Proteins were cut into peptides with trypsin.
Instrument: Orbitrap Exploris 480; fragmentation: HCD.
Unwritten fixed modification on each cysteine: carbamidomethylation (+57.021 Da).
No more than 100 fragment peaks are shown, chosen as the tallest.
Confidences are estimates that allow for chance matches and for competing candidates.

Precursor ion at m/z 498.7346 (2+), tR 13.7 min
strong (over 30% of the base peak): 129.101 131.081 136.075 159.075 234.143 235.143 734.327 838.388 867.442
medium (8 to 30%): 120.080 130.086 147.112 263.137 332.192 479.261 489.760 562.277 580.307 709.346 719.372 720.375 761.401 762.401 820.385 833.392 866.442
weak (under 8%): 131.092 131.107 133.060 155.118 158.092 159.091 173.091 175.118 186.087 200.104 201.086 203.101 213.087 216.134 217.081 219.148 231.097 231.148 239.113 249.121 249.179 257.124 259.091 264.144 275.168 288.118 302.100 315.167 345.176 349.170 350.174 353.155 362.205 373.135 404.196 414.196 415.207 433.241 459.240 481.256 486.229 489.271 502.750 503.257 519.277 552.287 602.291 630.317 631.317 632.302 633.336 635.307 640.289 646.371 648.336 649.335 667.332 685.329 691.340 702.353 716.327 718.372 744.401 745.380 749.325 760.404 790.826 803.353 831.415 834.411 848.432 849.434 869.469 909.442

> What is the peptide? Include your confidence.
SAEETFGQK
Assignment confidence: very strong, 99%

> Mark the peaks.
m/z 120.080: immonium F
m/z 129.101: y1-H2O
m/z 130.086: y1-NH3
m/z 131.081: a2
m/z 147.112: y1
m/z 159.075: b2
m/z 275.168: y2
m/z 288.118: b3
m/z 315.167: y3-NH3
m/z 332.192: y3
m/z 479.261: y4
m/z 580.307: y5
m/z 691.340: y6-H2O
m/z 709.346: y6
m/z 820.385: y7-H2O
m/z 838.388: y7
m/z 909.442: y8

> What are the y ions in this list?
y1, y2, y3, y4, y5, y6, y7 and y8.

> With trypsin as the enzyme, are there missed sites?
Zero missed sites.

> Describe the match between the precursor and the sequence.
The calculated value is m/z 498.7353, and the resulting error is -1.3 ppm.